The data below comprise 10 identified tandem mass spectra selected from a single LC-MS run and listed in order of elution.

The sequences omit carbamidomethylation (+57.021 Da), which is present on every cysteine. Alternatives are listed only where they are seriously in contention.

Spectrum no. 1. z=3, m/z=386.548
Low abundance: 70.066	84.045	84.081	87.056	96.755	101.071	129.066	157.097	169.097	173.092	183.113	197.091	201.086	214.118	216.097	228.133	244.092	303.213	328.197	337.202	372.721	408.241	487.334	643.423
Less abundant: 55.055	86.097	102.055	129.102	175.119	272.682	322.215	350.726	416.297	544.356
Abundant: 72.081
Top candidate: VNEAAEQIKR
Reliability: 99%
Modifications: none | Calculated mass: 1156.6200 Da | Matched intensity: 76% | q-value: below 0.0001
Annotation: imm(V) (72.081); imm(E-18) (84.045); imm(K-17) (84.081); imm(L/I) (86.097); imm(N) (87.056); imm(Q) (101.071); imm(E) (102.055); internal-EA-28 (173.092); y1 (175.119); b2-17 (197.091); internal-EA (201.086); b2 (214.118); internal-NE-28 (216.097); internal-NE (244.092); y4^2 (272.682); y2 (303.213); y5-18^2 (328.197); y5^2 (337.202); y6^2 (372.721); y7^2 (408.241); y3 (416.297); y4 (544.356)

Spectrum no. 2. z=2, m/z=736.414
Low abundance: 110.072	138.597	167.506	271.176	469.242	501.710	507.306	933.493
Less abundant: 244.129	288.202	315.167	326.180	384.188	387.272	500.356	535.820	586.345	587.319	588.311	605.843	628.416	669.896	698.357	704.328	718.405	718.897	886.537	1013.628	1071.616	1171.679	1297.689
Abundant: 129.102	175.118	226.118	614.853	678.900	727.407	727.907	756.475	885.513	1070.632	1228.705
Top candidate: DKGTGKEQQIVIR
Reliability: 99%
Modifications: none | Calculated mass: 1470.8154 Da | Matched intensity: 84% | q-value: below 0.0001
Annotation: y1 (175.118); b2-18 (226.118); b2 (244.129); y2-17 (271.176); y2 (288.202); internal-GKE (315.167); b4-18 (384.188); y3 (387.272); y4 (500.356); y8^2 (507.306); y9^2 (535.820); y10^2 (586.345); b6 (587.319); y11-18^2 (605.843); y11^2 (614.853); y5 (628.416); y12-18^2 (669.896); y12^2 (678.900); b7-18 (698.357); parent-18^2 (727.407); parent-17^2 (727.907); y6 (756.475); y7 (885.513); y8 (1013.628); y9 (1070.632); y10 (1171.679); y11 (1228.705); b12 (1297.689)

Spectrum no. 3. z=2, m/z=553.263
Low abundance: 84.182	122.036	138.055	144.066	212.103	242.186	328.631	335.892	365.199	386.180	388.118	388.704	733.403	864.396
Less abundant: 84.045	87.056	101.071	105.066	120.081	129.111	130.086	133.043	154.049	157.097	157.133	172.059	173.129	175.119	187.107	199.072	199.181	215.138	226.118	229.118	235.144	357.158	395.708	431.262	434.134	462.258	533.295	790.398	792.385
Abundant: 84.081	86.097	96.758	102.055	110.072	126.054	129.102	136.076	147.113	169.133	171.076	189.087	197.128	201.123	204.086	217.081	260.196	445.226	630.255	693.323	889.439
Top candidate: SEPVCASDLK
Reliability: 99%
Modifications: only the fixed ones | Calculated mass: 1104.5121 Da | Matched intensity: 58% | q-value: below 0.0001
Annotation: imm(E-18) (84.045); imm(K-17) (84.081); imm(L/I) (86.097); imm(E) (102.055); y1-18 (129.102); y1-17 (130.086); imm(C(cam)) (133.043); y1 (147.113); a2 (189.087); b2-18 (199.072); b2 (217.081); y2-18 (242.186); y2 (260.196); internal-PVC (357.158); internal-CASD (434.134); y8^2 (445.226); y4 (462.258); y5 (533.295); internal-PVCASD (630.255); y6 (693.323); y7 (792.385); y8 (889.439)

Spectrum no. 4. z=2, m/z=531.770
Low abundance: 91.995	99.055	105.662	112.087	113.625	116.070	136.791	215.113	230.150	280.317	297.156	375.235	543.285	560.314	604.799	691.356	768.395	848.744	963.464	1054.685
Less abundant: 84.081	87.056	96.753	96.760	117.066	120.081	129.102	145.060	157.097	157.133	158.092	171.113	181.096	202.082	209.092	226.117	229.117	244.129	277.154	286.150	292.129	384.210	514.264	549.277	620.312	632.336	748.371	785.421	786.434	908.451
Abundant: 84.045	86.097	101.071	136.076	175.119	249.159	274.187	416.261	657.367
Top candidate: VGSAGAATSWR
Reliability: 99%
Modifications: none | Calculated mass: 1061.5254 Da | Matched intensity: 19% | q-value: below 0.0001
Annotation: imm(R-17) (112.087); a2 (129.102); b2 (157.097); y1-17 (158.092); y1 (175.119); b3-18 (226.117); b3 (244.129); b4-18 (297.156); b7 (514.264); y4 (549.277); y5 (620.312); y6 (691.356); y7 (748.371); y10 (963.464)

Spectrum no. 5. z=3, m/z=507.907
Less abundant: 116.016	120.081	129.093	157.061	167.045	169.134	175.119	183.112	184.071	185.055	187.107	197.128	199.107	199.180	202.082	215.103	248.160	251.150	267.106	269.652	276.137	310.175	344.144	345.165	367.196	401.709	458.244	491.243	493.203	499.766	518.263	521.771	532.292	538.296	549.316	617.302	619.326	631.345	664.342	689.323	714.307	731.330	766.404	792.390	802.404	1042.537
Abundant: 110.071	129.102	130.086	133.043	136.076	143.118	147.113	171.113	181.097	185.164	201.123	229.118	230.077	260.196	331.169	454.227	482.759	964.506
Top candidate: M[+15.9949]KLELCNYSGYK
Reliability: 99%
Modifications: oxidation on M1 | Calculated mass: 1520.7003 Da | Matched intensity: 30% | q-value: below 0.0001
Annotation: y1-18 (129.102); y1-17 (130.086); imm(C(cam)) (133.043); imm(Y) (136.076); y1 (147.113); b2 (276.137); y2 (310.175); y3 (367.196); y4 (454.227); b4 (518.263); b5 (631.345); y6-17 (714.307); y6 (731.330)

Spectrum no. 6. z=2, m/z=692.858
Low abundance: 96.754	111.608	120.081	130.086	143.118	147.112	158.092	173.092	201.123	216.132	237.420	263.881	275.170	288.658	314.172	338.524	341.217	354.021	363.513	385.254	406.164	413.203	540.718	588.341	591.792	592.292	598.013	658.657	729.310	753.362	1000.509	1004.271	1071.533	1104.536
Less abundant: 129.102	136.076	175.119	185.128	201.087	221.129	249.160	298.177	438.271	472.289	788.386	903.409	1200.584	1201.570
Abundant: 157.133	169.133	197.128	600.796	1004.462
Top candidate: AIPVTDSNDSPIR
Reliability: 99%
Modifications: none | Calculated mass: 1383.6994 Da | Matched intensity: 69% | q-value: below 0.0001
Annotation: a2 (157.133); y1-17 (158.092); internal-PV-28 (169.133); y1 (175.119); b2 (185.128); internal-PV (197.128); internal-VT (201.123); internal-PVT (298.177); y3 (385.254); internal-PVTD (413.203); y4 (472.289); y11-18^2 (591.792); y11-18^2 M+1 (592.292); y11^2 (600.796); y7 (788.386); y8 (903.409); y9 (1004.462); y11 (1200.584)

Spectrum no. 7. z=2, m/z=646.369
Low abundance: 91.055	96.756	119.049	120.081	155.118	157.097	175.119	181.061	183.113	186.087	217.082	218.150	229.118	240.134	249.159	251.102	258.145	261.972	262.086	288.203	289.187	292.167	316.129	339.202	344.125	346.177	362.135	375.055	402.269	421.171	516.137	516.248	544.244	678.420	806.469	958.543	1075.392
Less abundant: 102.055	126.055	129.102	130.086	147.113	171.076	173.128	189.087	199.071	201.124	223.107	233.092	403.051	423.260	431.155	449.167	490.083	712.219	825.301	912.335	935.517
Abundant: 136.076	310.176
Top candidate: GVTVEQYILAAK
Reliability: 99%
Modifications: none | Calculated mass: 1290.7184 Da | Matched intensity: 45% | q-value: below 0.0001
Annotation: imm(E) (102.055); a2 (129.102); y1-17 (130.086); imm(Y) (136.076); y1 (147.113); b2 (157.097); y2-17 (201.124); y2 (218.150); internal-VE (229.118); b3-18 (240.134); b3 (258.145); y3 (289.187); b4-18 (339.202); y4 (402.269); internal-EQY (421.171); y6 (678.420); y7 (806.469); y8 (935.517)

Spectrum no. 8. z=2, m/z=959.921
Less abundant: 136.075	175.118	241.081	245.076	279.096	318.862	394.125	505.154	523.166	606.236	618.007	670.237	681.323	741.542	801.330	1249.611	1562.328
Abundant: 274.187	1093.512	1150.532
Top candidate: EDYDFVGPESVYEDVR
Reliability: 99%
Modifications: none | Calculated mass: 1917.8269 Da | Matched intensity: 86% | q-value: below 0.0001
Annotation: imm(Y) (136.075); y1 (175.118); b2 (245.076); y2 (274.187); internal-DY (279.096); internal-DYD (394.125); b4-18 (505.154); b4 (523.166); b5 (670.237); y5 (681.323); y9 (1093.512); y10 (1150.532); y11 (1249.611)

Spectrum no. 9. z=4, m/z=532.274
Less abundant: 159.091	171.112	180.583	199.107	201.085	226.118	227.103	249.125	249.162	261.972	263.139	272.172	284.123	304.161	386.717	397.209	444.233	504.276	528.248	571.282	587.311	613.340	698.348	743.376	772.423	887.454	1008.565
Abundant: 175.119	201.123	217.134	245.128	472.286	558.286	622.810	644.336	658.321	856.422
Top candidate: AVPFPEGLAEDIDKGDVTPR
Reliability: 99%
Modifications: none | Calculated mass: 2125.0691 Da | Matched intensity: 82% | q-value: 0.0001
Annotation: b2 (171.112); y1 (175.119); internal-TP (199.107); internal-AE (201.085); internal-VT (201.123); internal-PF-28 (217.134); internal-PE (227.103); internal-PF (245.128); y2 (272.172); internal-PEG (284.123); y7^2 (386.717); internal-PEGL (397.209); y8^2 (444.233); y4 (472.286); y10^2 (558.286); y16^3 (571.282); y5 (587.311); y11^2 (622.810); y6 (644.336); y12^2 (658.321); b7 (698.348); y14^2 (743.376); y7 (772.423); y16^2 (856.422); y8 (887.454)

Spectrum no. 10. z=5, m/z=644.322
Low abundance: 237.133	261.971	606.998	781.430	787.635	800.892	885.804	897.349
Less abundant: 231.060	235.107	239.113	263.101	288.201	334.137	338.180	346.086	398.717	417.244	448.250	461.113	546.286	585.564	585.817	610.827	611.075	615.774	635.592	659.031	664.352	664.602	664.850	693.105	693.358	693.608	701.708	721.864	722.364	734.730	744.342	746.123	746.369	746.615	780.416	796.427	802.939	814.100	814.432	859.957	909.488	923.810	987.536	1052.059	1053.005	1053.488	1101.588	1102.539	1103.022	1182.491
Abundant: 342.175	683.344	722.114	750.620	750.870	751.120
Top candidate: AFDDDDVTHVEGVVNPVRDLEVIHEELR
Reliability: 99%
Modifications: none | Calculated mass: 3216.5687 Da | Matched intensity: 33% | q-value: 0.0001
Annotation: y2 (288.201); b3 (334.137); internal-VTH (338.180); y5^2 (342.175); internal-DDD (346.086); y6^2 (398.717); y3 (417.244); y7^2 (448.250); internal-DDDD (461.113); y4 (546.286); y5 (683.344); y18^3 (701.708); y19^3 (734.730); y20^3 (780.416); y6 (796.427); y13^2 (802.939); y21^3 (814.100); y21^3 M+1 (814.432); y14^2 (859.957); y15^2 (909.488); y24^3 (923.810); y17^2 (987.536); y18^2 (1052.059); y19^2 (1101.588)

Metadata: Taxonomy: Trichoplax sp. H2. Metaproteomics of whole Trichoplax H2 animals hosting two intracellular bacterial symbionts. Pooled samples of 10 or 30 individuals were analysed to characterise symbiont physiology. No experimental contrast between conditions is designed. Conditions of this sample: material: whole animals. The proteins were cleaved with trypsin. Instrument and fragmentation method: Q Exactive, HCD.